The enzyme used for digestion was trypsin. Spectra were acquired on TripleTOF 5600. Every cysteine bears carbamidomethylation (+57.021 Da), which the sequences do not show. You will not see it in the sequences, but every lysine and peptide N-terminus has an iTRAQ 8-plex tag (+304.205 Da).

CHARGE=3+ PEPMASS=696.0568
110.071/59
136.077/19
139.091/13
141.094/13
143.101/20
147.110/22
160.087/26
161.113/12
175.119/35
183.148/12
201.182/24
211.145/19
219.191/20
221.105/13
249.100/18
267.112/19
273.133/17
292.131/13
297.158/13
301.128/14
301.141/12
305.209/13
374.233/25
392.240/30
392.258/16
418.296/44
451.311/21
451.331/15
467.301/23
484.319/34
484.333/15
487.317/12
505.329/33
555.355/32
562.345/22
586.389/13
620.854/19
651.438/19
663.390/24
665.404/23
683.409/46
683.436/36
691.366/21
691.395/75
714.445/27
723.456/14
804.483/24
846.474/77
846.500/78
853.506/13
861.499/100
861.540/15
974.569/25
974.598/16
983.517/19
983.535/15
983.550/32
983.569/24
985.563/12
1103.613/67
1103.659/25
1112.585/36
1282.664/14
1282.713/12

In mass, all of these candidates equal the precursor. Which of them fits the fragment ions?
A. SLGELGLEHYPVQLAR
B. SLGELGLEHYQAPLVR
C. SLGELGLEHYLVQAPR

Best fit: B

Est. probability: 0.99
Identified fragments:
* 110.071 = imm H
* 136.077 = imm Y
* 175.119 = y1
* 273.133 = internal HY-CO
* 301.128 = internal HY
* 305.209 = intact tag
* 392.240 = b1
* 467.301 = y4-NH3
* 484.319 = y4
* 487.317 = b2-H2O
* 505.329 = b2
* 555.355 = y5
* 562.345 = b3
* 620.854 = b9(2+)
* 663.390 = a4
* 683.409 = y6
* 691.395 = b4
* 804.483 = b5
* 846.474 = y7
* 861.499 = b6
* 974.569 = b7
* 983.535 = y8
* 1103.613 = b8
* 1112.585 = y9
* 1282.713 = y11